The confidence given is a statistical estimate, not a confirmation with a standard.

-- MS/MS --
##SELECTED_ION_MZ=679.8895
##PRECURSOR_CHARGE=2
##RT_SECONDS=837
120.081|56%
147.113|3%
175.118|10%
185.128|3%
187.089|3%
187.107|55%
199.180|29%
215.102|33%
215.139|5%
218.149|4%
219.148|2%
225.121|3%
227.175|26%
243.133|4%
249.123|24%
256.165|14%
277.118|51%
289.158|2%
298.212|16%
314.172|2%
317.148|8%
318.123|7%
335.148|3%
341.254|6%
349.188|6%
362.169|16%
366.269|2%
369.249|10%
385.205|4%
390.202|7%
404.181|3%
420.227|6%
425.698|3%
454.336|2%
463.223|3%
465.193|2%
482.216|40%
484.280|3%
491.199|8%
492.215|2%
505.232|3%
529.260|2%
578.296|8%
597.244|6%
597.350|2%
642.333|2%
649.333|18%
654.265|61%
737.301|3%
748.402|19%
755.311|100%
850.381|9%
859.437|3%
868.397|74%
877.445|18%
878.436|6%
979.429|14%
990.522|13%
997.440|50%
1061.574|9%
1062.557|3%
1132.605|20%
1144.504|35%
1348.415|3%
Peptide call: LLAALEVASAAMAK (prob. 0.99)
Mods: none
Formula: C60H107N15O18S
Monoisotopic mass: 1357.7639 Da
Precursor mass error: +0.4 ppm
Backbone bonds with an ion: 11 of 13
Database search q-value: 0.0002
Observed mass: 1357.764 Da
Order taken from the database: S9-A10
Fragment assignments:
- y1, 147.113
- y2, 218.149
- y3, 349.188
- y4, 420.227
- y6, 578.296
- y7, 649.333
- y8, 748.402
- y9, 877.445
- y10, 990.522
- y11, 1061.574
- y12, 1132.605
- b2, 227.175
- b3, 298.212
- b4, 369.249
- y9-18, 859.437
- a2, 199.180
- a4, 341.254
- internal LAA, 256.165
- internal ALE, 314.172
- internal AALE, 385.205

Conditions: Peptides were generated by digestion with trypsin. Instrument | Orbitrap Fusion Lumos.